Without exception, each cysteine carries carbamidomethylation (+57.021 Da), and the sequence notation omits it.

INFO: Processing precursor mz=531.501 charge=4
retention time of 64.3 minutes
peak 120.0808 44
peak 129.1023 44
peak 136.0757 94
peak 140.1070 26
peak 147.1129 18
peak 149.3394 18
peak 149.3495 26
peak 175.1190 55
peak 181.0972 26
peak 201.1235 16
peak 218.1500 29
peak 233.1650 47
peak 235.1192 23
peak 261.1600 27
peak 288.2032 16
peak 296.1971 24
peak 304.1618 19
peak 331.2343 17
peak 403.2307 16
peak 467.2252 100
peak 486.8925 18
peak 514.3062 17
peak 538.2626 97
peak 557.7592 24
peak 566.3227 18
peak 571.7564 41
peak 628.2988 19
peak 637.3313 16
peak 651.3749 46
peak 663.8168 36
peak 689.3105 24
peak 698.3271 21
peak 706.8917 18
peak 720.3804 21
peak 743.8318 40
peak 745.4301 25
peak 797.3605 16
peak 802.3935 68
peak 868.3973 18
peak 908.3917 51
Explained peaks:
m/z 175.12: y1
m/z 304.16: y2
m/z 467.23: y3
m/z 538.26: y4
m/z 637.33: y5
m/z 797.36: y6
m/z 868.40: y7
m/z 908.39: b6
m/z 571.76: b8²⁺
m/z 628.30: b9²⁺
m/z 663.82: b10²⁺
m/z 743.83: b11²⁺
m/z 235.12: int. PH
m/z 136.08: immonium Y
Candidate peptides:
* YCEK[+56.0262]RDPHLACVAYER - 0.75
* anything else - 0.25
Neutral mass: 2121.975 Da

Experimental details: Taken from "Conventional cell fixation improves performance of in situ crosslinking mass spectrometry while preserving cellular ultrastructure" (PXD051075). The study's record names Escherichia coli and Homo sapiens. Experimental condition: strain: A549; material: cells; treatment: no fixation; dose: 1 mM labeling reagent; time: 30 min labeling; medium: Ham's F-12K with 10% FBS. Digestion enzyme: trypsin. For these measurements the instrument was Orbitrap Eclipse and fragmentation was done by HCD.